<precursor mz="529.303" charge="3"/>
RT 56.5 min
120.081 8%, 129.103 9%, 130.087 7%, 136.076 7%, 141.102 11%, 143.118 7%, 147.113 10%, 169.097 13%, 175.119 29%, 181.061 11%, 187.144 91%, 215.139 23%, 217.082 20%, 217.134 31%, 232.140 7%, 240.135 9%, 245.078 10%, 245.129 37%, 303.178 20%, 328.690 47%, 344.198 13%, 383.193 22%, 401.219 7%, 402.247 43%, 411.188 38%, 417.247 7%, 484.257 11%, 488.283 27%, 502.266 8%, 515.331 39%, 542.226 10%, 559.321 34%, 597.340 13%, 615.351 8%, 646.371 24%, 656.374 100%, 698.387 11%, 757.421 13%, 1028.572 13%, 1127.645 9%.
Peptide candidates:
#1 TLPFVGTLTPAAIER	very high
Molecular formula: C73H120N18O21; Share of listed intensity explained: 66%; Bond coverage: 10 of 14
Fragment matches: imm. F (120.08) | internal PA-CO (141.10) | internal PA (169.10) | y1 (175.12) | a2 (187.14) | b2 (215.14) | internal PF-CO (217.13) | internal PAA (240.14) | internal PF (245.13) | y6 2+ (328.69) | internal PFV (344.20) | internal PFVG (401.22) | y3 (417.25) | y4 (488.28) | internal PFVGT (502.27) | y5 (559.32) | b6-H2O (597.34) | b6 (615.35) | y6 (656.37) | b7-H2O (698.39) | y7 (757.42) | y10 (1028.57) | y11 (1127.65)

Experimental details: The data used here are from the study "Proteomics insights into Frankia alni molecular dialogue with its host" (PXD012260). Derived from Frankia alni ACN14a. Sample conditions: strain: ACN14a. The enzyme used for digestion was trypsin. Data acquired on Q Exactive.